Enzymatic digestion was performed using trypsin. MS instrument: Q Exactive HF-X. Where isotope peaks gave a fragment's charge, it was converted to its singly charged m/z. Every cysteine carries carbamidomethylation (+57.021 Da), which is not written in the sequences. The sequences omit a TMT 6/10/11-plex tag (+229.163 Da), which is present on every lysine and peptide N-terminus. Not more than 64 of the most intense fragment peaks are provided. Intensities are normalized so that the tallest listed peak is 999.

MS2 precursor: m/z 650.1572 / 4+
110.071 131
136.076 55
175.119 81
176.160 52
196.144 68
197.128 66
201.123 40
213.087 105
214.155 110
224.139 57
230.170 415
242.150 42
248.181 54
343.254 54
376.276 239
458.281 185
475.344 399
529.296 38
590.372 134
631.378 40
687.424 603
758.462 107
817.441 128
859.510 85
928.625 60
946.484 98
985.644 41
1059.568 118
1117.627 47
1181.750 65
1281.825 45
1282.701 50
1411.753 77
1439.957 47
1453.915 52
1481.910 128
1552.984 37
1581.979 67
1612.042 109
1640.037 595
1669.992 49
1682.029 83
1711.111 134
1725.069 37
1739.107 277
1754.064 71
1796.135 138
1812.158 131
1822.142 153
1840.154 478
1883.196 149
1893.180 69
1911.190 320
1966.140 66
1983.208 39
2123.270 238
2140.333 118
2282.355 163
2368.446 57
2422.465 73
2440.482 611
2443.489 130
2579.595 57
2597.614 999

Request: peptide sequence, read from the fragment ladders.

Precursor neutral mass is 2596.600 Da (m/z 650.1572, charge state 4+).

The y ions, taken from the C-terminus, build up from water plus a proton (19.018):
y1 376.276: +357.258 = K(+229.16)
y2 475.344: +99.068 = V
y3 590.372: +115.028 = D
y4 687.424: +97.052 = P
y5 758.462: +71.038 = A
y6 859.510: +101.048 = T
y? 1669.992: +810.482 = a gap (residues unknown)
y? 2140.333: +470.341 = maybe K(+229.16) + L/I; order not shown
Beyond the last y ion, up to the whole peptide (MH+): 457.27 = maybe D + L/I, or E + V, or M + P, after taking off the terminal +229.16; order not shown

b ions, from the N-terminus, starting at a proton (1.007):
b1 343.254: +342.247 = L/I with the terminal +229.16
b2 458.281: +115.027 = D
b4 928.625: +470.344 = maybe K(+229.16) + L/I; order not shown
b5 985.644: +57.019 = G
b7 1439.957: +454.313 = maybe K(+229.16) + P; order not shown
b9 1640.037: +200.080 = maybe A + E; order not shown
b10 1739.107: +99.070 = V
b11 1840.154: +101.047 = T
b12 1911.190: +71.036 = A
b14 2123.270: +212.080 = maybe D + P; order not shown
Gap between the last b ion and the whole peptide (MH+, less water): 456.33 = maybe K(+229.16) + V; order not shown

Reading, N- to C-terminus: LD(470.344 Da)G(454.313 Da)(200.080 Da)VTAPDVK (unresolved stretches are given as masses). L = Leu or Ile.

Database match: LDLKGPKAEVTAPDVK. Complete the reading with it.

- LK[TMT6plex]: calculated 470.342, observed 470.344
- PK[TMT6plex]: calculated 454.311, observed 454.313
- AE: calculated 200.080, observed 200.080
Total: 2596.598 Da calculated, 2596.600 Da from the precursor.

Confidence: high, 99%
Peak assignments: 376.276 y1; 475.344 y2; 590.372 y3; 687.424 y4; 758.462 y5; 859.510 y6; 1669.992 y12; 2140.333 y14; 343.254 b1; 458.281 b2; 928.625 b4; 985.644 b5; 1439.957 b7; 1640.037 b9; 1739.107 b10; 1840.154 b11; 1911.190 b12; 2123.270 b14; 1822.142 b11-H2O; 1893.180 b12-H2O; 1612.042 a9; 1711.111 a10; 1812.158 a11; 1883.196 a12; 2597.614 precursor; 201.123 int. VT; 213.087 int. PD; 230.170 intact tag